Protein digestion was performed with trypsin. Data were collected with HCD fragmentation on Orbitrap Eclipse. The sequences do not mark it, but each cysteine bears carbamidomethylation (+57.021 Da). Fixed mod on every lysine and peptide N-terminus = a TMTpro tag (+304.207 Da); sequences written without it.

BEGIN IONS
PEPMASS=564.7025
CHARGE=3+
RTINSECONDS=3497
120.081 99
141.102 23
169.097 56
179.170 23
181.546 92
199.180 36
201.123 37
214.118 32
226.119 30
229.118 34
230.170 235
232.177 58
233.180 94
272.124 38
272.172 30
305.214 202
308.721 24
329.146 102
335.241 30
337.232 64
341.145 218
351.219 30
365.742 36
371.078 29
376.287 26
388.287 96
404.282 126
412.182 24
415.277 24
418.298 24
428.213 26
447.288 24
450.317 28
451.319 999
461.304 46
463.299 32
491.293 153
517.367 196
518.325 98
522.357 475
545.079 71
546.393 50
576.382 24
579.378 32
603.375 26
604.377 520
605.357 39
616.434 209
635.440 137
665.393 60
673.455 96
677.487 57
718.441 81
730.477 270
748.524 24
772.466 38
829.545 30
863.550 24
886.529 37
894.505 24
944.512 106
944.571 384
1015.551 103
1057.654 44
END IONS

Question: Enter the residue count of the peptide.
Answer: It has 11 residues.

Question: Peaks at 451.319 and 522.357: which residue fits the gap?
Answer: Delta = 71.038; match: alanine (A) (residue mass 71.037).

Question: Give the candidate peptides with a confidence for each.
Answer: VIVGGVDLLAK (99%)

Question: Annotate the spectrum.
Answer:
- DL-CO internal, 201.123
- VGG internal, 214.118
- DL internal, 229.118
- GVD internal, 272.124
- cleaved tag, 305.214
- GGVD internal, 329.146
- a1, 376.287
- b1, 404.282
- y1, 451.319
- b2, 517.367
- y2, 522.357
- b3, 616.434
- y3, 635.440
- b4, 673.455
- b5, 730.477
- y4, 748.524
- b6, 829.545
- y5, 863.550
- b7, 944.571
- b8, 1057.654

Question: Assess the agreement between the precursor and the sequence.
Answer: Error in ppm: +0.8 (calculated m/z 564.7020).

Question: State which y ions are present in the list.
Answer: y1, y2, y3, y4 and y5.

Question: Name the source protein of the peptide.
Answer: Kinesin-like protein KIF3A (Kif3a, P28741), residues 481 to 491.